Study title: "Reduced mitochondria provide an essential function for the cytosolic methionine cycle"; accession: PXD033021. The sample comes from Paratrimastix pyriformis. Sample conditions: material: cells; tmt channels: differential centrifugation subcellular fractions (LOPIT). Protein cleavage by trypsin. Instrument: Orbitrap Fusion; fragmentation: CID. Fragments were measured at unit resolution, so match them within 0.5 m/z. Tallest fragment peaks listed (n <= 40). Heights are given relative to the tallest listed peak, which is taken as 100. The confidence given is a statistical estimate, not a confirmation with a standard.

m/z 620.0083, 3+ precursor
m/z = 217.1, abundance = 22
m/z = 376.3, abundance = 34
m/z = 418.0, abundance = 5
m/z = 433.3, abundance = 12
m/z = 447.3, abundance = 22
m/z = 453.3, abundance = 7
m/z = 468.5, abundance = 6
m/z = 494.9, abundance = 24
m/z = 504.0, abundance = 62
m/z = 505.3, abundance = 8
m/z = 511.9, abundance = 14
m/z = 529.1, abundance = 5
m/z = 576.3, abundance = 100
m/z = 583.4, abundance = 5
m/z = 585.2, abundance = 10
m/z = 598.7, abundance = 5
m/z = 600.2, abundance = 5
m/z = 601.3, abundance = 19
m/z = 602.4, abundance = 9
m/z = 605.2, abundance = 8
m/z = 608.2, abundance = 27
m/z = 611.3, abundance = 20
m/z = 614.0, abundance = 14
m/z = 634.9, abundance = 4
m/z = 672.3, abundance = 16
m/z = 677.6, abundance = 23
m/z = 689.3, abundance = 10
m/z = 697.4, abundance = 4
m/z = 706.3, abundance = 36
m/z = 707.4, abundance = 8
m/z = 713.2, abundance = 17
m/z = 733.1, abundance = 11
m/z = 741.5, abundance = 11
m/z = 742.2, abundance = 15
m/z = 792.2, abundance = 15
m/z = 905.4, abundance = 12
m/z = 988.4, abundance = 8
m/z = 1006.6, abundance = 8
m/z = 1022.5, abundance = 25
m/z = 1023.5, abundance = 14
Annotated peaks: y1+ +K(+229.16) (376.3), y2+ +A (447.3), y5+ +ANG (689.3), y9++ (583.4), b6+ (792.2), b7+ +L (905.4), b7++ (453.3), b8+ +T (1006.6), b9++ +Y (585.2), b11++ +AN (677.6), b12++ +G (706.3), b13++ +A (742.2), y4-H2O+ (600.2), y4-NH3+ (601.3), y5-NH3+ (672.3), b8-H2O+ (988.4), b8-H2O++ (494.9), b9-H2O++ (576.3), b12-H2O++ (697.4), a4+ (608.2), b8++ or y3+ (504.0), parent-H2O+++ (614.0), y4-NH3+ iso1 (602.4)
Best candidate: (+229.16)-ADGYGVLTYANGAK(+229.16)
ID confidence: confident
Modifications: a TMT 6/10/11-plex tag on the N-terminus and a TMT 6/10/11-plex tag on K14 | Molecular formula: C78[13C]8H134N18[15N]2O25 | Precursor mass error: -0.4 ppm | Share of listed intensity explained: 71% | Backbone bonds with an ion: 8 of 13 | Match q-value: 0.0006 | Protein match: Phosphatidylinositol-4-phosphate 5-kinase (PAPYR_4355, A0ABQ8UMC9) | Residues: 260-273 | Species: Paratrimastix pyriformis | Precursor neutral mass: 1857.003 Da